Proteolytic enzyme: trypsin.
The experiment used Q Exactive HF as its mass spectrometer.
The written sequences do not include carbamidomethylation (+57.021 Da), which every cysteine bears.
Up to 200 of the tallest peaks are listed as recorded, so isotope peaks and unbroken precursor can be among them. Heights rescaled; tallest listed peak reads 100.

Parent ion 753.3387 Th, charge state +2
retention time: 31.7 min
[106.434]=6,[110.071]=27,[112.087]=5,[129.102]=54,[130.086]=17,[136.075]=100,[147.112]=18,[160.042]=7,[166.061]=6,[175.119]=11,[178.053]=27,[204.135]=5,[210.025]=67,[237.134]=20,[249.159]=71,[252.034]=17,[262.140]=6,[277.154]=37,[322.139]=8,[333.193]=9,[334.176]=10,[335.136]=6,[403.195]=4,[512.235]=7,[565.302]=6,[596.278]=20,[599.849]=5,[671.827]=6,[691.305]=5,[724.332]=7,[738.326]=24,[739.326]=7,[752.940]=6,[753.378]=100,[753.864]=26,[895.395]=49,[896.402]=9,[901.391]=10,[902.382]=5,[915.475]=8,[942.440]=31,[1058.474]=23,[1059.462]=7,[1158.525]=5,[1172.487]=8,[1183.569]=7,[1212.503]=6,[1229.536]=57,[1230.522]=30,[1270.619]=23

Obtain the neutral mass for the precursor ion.
1504.663 Da = 2 × (m/z − 1.00728).

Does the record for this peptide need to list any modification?
None.

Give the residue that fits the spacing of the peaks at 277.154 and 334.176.
The peaks are 57.022 apart, matching glycine (G) with residue mass 57.021.

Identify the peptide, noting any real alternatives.
IYGNYGNQGSNYR
How sure: 90%

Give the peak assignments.
112.09 (Imm-R-NH3); 136.08 (Imm-Y); 175.12 (y1); 249.16 (a2); 277.15 (b2); 334.18 (b3); 335.14 (int(YGN)); 596.28 (y5); 724.33 (y6); 895.40 (y8); 896.40 (y8 isotope); 1058.47 (y9); 1172.49 (y10); 1212.50 (y11-NH3); 1229.54 (y11)

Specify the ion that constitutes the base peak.
m/z 136.075 = Imm-Y; the immonium ion of tyrosine.

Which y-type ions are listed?
y1, y5, y6, y8, y9, y10 and y11.

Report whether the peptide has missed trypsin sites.
Zero missed sites.